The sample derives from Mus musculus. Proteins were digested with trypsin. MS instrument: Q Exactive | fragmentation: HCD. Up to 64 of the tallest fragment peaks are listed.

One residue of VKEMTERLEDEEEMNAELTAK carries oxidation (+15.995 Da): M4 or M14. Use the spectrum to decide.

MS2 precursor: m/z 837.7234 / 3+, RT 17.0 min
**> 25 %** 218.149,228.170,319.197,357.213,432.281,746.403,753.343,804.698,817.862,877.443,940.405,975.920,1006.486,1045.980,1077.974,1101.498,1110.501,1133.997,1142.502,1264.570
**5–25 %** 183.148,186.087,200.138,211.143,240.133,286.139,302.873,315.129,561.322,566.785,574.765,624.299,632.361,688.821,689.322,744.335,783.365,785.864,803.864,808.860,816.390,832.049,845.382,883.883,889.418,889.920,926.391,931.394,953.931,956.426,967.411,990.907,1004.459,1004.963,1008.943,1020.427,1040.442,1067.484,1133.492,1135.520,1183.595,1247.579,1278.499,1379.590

site: M4 | peptide: VKEM(ox)TERLEDEEEMNAELTAK. Putting the modification on M4 matches b12++ at 753.343, b13++ at 817.862 and y8+ at 877.443; putting it on M14 does not.

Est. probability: 99%
Fragment ions:
186.087,int. NA
200.138,y2-H2O+
211.143,b2-NH3+
218.149,y2+
228.170,b2+
315.129,int. NAE
319.197,y3+
357.213,b3+
432.281,y4+
561.322,y5+
566.785,b9++
624.299,b10++
632.361,y6+
688.821,b11++
689.322,b11++ iso1
744.335,b12-H2O++
746.403,y7+
753.343,b12++
804.698,y20+++
808.860,b13-H2O++
816.390,precursor-CH4SO+++
817.862,b13++
832.049,precursor-NH3+++
877.443,y8+
889.418,y15++
889.920,y15++ iso1
931.394,b15-H2O++
940.405,b15++
953.931,y16++
967.411,b16-NH3++
975.920,b16++
1004.459,y17++
1004.963,y17++ iso1
1006.486,y9+
1040.442,b17++
1045.980,y18-CH4SO++
1077.974,y18++
1110.501,y19-CH4SO++
1133.492,y19-H2O++
1133.997,y19-NH3++
1135.520,y10+
1142.502,y19++
1183.595,b10-CH4SO+
1247.579,b10+
1264.570,y11+
1379.590,y12+